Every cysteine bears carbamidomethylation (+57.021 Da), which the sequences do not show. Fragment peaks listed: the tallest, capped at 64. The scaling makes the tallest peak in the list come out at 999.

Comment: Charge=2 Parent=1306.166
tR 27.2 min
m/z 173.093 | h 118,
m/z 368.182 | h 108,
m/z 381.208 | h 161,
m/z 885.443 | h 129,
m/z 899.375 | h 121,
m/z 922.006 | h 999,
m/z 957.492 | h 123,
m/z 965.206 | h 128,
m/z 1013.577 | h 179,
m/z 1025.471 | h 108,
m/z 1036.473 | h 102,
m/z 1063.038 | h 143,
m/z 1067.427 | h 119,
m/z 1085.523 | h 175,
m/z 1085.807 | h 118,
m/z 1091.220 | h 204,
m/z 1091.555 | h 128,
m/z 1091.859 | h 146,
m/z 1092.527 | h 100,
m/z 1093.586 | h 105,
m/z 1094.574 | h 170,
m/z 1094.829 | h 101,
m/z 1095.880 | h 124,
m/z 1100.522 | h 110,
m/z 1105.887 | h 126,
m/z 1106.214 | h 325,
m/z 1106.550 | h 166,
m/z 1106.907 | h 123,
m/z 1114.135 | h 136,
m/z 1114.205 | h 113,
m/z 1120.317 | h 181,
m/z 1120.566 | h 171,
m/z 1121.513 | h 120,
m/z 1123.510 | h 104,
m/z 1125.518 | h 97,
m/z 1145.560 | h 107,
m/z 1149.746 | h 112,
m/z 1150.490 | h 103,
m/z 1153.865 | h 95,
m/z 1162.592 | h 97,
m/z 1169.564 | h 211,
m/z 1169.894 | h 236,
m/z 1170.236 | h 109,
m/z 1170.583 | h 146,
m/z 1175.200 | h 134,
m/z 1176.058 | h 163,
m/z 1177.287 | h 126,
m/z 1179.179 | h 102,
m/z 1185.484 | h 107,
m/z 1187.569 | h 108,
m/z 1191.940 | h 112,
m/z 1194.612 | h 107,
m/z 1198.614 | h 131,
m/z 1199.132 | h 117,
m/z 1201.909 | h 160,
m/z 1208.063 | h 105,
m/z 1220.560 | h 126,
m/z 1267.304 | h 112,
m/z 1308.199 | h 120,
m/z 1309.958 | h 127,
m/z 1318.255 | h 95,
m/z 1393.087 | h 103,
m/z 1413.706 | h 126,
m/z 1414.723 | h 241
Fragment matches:
381.21	y3 +AYK
1413.71	y12
885.44	b8
1085.52	b10 +AE
1198.61	b11 +I
173.09	a2
Candidates: {"EALAQCVLAEIPQQVVGYFNAYK": "60%"}

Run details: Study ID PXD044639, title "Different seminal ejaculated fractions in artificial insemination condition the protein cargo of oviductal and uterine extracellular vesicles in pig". The sample originates from Sus scrofa domesticus. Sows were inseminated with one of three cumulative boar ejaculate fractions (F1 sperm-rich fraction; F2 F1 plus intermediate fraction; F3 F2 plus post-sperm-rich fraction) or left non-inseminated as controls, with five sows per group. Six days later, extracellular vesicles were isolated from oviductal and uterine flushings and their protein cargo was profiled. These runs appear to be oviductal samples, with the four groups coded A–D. The enzyme used for digestion was trypsin. Dissociation method: CID.